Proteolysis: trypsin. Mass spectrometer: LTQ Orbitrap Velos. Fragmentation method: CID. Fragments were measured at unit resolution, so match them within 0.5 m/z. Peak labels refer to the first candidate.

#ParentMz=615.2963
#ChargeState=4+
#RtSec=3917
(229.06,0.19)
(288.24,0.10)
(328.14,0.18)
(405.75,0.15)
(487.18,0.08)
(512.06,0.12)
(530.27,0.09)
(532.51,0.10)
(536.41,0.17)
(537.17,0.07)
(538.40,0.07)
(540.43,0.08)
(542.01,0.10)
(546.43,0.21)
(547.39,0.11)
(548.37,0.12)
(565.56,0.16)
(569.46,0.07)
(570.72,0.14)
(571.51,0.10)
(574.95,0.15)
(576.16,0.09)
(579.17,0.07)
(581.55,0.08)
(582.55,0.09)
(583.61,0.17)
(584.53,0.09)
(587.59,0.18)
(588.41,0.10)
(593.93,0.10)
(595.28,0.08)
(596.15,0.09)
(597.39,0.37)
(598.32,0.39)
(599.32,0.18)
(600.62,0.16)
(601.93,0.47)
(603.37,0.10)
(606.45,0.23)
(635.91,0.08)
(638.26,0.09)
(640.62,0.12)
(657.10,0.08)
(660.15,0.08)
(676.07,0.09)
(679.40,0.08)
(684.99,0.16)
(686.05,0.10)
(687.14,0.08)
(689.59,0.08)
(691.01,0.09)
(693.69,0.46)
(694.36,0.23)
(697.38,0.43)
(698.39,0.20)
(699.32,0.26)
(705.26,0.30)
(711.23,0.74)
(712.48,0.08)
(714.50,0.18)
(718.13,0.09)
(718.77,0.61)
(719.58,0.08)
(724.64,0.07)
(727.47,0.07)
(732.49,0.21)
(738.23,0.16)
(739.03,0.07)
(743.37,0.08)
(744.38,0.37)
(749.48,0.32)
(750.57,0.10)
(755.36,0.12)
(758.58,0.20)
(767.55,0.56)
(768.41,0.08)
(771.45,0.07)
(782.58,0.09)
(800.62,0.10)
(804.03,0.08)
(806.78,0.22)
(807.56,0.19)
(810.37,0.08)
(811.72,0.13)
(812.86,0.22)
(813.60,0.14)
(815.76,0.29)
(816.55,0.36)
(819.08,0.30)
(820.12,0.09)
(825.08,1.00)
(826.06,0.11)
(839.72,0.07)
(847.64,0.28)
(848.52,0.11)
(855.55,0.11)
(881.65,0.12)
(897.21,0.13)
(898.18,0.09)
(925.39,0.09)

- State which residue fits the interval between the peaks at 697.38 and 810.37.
  Difference 112.99, in line with leucine or isoleucine (L/I) (residue mass 113.08).

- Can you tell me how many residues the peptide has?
  A total of 22 residues.

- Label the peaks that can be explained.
  288.24: y2+ +IR, 749.48: y7+, 693.69: y12++, 767.55: y13++ +F, 825.08: y14++ +D, 881.65: y15++ +I, 711.23: y19+++, 744.38: y20+++ +V, 229.06: b2+ +VE, 328.14: b3+ +V, 697.38: b7+, 810.37: b8+ +I, 925.39: b9+ +D, 755.36: b13++, 855.55: b15++ +IS, 679.40: b7-H2O+, 698.39: b7+ iso1, 750.57: y7+ iso1

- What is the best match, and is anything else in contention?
  VEVPSANIDFWNHISSDGSDIR (very high, 99%)

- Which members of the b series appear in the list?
  b2, b3, b7, b8, b9, b13 and b15.